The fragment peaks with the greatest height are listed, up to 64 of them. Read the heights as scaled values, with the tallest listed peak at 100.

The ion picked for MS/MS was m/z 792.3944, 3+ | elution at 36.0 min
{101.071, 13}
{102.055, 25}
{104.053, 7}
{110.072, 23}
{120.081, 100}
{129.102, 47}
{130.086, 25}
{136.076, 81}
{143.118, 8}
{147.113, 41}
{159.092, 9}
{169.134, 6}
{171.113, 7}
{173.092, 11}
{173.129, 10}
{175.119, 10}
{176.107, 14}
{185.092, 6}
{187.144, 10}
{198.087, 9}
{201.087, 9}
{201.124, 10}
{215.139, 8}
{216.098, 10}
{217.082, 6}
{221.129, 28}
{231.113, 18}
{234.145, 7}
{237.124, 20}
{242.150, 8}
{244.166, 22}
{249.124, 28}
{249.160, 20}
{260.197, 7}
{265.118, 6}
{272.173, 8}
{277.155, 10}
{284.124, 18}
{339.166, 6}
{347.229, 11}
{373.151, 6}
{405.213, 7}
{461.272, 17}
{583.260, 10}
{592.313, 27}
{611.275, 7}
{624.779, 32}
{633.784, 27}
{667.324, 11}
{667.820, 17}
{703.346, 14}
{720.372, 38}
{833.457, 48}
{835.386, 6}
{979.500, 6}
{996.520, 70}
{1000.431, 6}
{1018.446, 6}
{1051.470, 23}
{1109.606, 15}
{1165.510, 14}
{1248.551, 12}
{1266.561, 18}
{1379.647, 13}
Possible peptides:
1. FTISRDDSKN[Deamidated]TLYLQMNSLK: leaning, 75%
2. FTISRDDSKNTLYLQMNSLK with an M+1 precursor: doubtful, 15%
Protein: Immunoglobulin heavy variable 3-15 (IGHV3-15, A0A0B4J1V0) | Protein positions: 89-108 | Protein's organism: Homo sapiens
Peak assignments (top candidate):
mz,ion
101.071,Q immonium
104.053,M immonium
120.081,F immonium
129.102,y1-H2O
130.086,y1-NH3
136.076,Y immonium
147.113,y1
173.129,int(IS-CO)
187.144,int(TI-CO)
201.124,int(IS)
215.139,int(TI)
217.082,int(N[Deamidated]T)
221.129,a2
231.113,b2-H2O
242.150,int(LQ)
249.124,b2
249.160,int(LY-CO)
260.197,y2
277.155,int(LY)
347.229,y3
405.213,int(YLQ)
461.272,y4
592.313,y5
703.346,b6-NH3
720.372,b6
833.457,y7
979.500,y8-NH3
996.520,y8
1109.606,y9

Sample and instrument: The sample analysed here came from Homo sapiens. Experimental condition: material: blood plasma; clinical group: obesity; extract: undepleted plasma digest. Proteolytic enzyme: trypsin. MS/MS fragmentation: HCD.